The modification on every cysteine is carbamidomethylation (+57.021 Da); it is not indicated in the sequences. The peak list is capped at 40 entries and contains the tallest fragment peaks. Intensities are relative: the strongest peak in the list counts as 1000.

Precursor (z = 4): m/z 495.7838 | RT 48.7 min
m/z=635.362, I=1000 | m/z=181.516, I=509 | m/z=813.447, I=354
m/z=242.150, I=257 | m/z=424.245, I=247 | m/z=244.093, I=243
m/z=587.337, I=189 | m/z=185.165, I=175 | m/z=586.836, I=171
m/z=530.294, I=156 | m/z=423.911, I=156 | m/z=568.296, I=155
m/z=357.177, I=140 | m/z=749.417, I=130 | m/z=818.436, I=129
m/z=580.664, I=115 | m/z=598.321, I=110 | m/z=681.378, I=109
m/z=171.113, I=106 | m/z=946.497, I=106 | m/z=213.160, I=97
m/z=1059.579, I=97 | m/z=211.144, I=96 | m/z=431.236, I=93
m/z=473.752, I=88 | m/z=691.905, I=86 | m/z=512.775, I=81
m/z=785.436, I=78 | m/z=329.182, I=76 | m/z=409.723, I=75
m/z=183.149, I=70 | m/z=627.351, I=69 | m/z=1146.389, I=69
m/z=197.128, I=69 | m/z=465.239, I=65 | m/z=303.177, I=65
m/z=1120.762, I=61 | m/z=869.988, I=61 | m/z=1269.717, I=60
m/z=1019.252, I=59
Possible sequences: {"AAVIGADLPLLQHLHQQR": "99%"}
Formula: C88H146N28O24; Cleavages seen: 13 of 17; Residues whose order the peaks leave open: A1-V3, G5-A6, Q17-R18
Fragment assignments:
int(AV): 171.113
int(LP-28): 183.149
int(VI-28): 185.165
int(LP): 211.144
int(VI): 213.160
b3: 242.150
int(GAD): 244.093
y2: 303.177
int(IGAD): 357.177
y6^2: 409.723
y10^3: 423.911
y3: 431.236
y7-17^2: 465.239
y7^2: 473.752
y8^2: 530.294
y4: 568.296
y9^2: 586.836
y9^2 isotope: 587.337
b7: 598.321
y10^2: 635.362
y5: 681.378
y11^2: 691.905
y12^2: 749.417
y14^2: 813.447
y6: 818.436
y15^2: 869.988
y7: 946.497
y8: 1059.579
y10: 1269.717

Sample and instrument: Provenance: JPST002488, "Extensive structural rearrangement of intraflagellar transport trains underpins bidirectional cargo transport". Organism(s): Chlamydomonas reinhardtii. Cleaved with trypsin. Source instrument: Orbitrap Eclipse.